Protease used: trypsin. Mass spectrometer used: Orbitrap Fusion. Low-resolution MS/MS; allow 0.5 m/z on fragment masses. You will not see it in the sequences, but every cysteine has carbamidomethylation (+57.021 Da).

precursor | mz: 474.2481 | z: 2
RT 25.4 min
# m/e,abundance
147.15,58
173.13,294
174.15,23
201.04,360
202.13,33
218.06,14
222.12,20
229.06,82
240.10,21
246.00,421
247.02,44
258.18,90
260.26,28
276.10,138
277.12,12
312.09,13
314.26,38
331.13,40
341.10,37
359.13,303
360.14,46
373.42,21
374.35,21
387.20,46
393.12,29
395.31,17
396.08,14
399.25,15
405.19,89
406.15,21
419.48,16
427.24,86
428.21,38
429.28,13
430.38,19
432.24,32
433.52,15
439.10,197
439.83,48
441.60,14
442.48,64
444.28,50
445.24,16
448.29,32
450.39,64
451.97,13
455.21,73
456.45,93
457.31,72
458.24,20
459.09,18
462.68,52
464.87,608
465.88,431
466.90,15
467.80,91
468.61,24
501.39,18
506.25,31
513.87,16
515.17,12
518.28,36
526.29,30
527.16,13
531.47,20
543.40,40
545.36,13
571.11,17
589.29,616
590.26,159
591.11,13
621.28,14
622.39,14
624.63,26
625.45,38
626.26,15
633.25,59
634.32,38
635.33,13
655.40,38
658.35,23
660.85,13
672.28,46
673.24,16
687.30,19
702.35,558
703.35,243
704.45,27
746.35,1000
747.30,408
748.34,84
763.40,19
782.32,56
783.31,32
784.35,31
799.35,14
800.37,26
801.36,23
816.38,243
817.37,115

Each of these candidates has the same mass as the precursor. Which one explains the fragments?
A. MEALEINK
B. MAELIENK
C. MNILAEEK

Best fit: C
Match counts for b and y ions: 6 for A, 6 for B and 11 for C.

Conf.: 0.99
Fragment annotation: 147.15 -> y1+, 276.10 -> y2+, 405.19 -> y3+, 589.29 -> y5+, 702.35 -> y6+, 816.38 -> y7+, 246.00 -> b2+, 359.13 -> b3+, 543.40 -> b5+, 672.28 -> b6+, 801.36 -> b7+, 258.18 -> y2-H2O+, 387.20 -> y3-H2O+, 229.06 -> b2-NH3+, 341.10 -> b3-H2O+, 455.21 -> b4-NH3+, 526.29 -> b5-NH3+, 331.13 -> a3+, 464.87 -> prec-H2O++, 360.14 -> b3+ 13C, 406.15 -> y3+ 13C, 527.16 -> b5-NH3+ 13C, 590.26 -> y5+ 13C, 673.24 -> b6+ 13C, 703.35 -> y6+ 13C, 817.37 -> y7+ 13C